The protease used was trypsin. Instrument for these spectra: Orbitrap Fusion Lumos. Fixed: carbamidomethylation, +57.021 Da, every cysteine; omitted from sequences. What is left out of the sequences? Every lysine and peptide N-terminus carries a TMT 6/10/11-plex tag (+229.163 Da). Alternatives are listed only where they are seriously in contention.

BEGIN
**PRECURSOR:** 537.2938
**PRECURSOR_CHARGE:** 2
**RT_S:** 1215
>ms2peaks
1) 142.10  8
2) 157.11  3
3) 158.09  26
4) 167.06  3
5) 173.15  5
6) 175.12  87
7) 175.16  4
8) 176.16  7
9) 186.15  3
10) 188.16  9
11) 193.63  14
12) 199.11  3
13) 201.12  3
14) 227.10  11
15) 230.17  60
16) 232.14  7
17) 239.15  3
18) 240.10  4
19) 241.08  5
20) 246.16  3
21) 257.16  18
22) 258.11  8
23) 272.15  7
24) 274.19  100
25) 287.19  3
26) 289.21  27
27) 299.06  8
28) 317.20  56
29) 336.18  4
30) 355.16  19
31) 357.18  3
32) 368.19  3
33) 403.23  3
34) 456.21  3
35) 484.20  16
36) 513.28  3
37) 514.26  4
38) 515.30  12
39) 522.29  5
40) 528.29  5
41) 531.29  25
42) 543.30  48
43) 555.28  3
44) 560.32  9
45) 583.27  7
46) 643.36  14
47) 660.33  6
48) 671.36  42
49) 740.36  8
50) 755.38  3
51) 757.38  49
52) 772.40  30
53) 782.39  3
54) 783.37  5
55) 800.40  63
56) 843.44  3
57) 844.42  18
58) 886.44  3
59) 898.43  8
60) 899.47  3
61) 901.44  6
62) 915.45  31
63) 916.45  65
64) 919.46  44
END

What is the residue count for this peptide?
Residue count: 7.

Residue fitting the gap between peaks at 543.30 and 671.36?
The match is glutamine (Q): gap 128.06, residue mass 128.06.

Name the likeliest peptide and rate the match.
SPEQEVR (high)

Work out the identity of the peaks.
[(157.11, "y1-H2O+"), (158.09, "y1-NH3+"), (175.12, "y1+"), (199.11, "internal-PE-CO"), (227.10, "internal-PE"), (230.17, "intact tag"), (240.10, "internal-EQ-H2O"), (257.16, "y2-NH3+"), (258.11, "internal-EQ"), (274.19, "y2+"), (289.21, "a1+"), (317.20, "b1+"), (355.16, "internal-PEQ"), (357.18, "internal-QEV"), (403.23, "y3+"), (484.20, "internal-PEQE"), (513.28, "y4-H2O+"), (514.26, "y4-NH3+"), (515.30, "a3+"), (528.29, "p-H2O++"), (531.29, "y4+"), (543.30, "b3+"), (583.27, "internal-PEQEV"), (643.36, "a4+"), (660.33, "y5+"), (671.36, "b4+"), (740.36, "y6-NH3+"), (757.38, "y6+"), (772.40, "a5+"), (782.39, "b5-H2O+"), (783.37, "b5-NH3+"), (800.40, "b5+"), (899.47, "b6+")]